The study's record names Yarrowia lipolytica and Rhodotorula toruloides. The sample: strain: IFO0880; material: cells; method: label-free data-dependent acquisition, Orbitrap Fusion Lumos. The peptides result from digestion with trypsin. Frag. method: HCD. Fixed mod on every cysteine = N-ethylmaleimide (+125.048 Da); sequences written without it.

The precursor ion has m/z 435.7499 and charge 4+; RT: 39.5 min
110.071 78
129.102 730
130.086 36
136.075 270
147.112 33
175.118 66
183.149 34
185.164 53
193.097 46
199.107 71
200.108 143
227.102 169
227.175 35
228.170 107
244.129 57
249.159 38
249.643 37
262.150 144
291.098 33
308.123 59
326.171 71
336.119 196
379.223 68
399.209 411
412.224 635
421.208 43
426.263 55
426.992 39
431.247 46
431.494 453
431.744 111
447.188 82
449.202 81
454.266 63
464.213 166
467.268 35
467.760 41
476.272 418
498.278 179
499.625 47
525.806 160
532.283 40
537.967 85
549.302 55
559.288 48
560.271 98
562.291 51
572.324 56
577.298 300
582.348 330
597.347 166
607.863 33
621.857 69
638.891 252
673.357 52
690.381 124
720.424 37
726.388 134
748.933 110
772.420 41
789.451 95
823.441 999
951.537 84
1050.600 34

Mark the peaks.
y1 at 175.12; y2 at 262.15; y3 at 399.21; y3²⁺ at 200.11; y4 at 498.28; y4²⁺ at 249.64; y5 at 597.35; y6 at 726.39; y7 at 823.44; y7²⁺ at 412.22; y8 at 951.54; y8²⁺ at 476.27; y9 at 1050.60; y9²⁺ at 525.81; y10²⁺ at 582.35; y11²⁺ at 638.89; y11³⁺ at 426.26; y12²⁺ at 720.42; y13²⁺ at 748.93; y13³⁺ at 499.63; y14³⁺ at 537.97; b2 at 244.13; b4 at 464.21; b5 at 577.30; b6 at 690.38; b7 at 789.45; b10²⁺ at 572.32; b11²⁺ at 621.86; y8-H2O²⁺ at 467.27; y8-NH3²⁺ at 467.76; b2-NH3 at 227.10; b4-NH3 at 447.19; b5-H2O at 559.29; b5-NH3 at 560.27; b6-NH3 at 673.36; b7-NH3 at 772.42; a5 at 549.30; prec-H2O⁴⁺ at 431.25; prec-NH3⁴⁺ at 431.49; int(II) at 227.18; int(VK) at 228.17; int(PEV) at 326.17; int(DGY) at 336.12; int(DGYI) at 449.20; int(VKPE) at 454.27; imm. H at 110.07; imm. Y at 136.08; prec-NH3⁴⁺+i at 431.74

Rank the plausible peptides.
  KDGYIIVKPEVVHSR - 99%

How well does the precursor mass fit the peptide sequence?
The deviation from the calculated m/z of 435.7505 is -1.4 ppm.

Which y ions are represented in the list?
y1, y2, y3, y4, y5, y6, y7, y8, y9, y10, y11, y12, y13 and y14.

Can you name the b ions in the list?
b2, b4, b5, b6, b7, b10 and b11.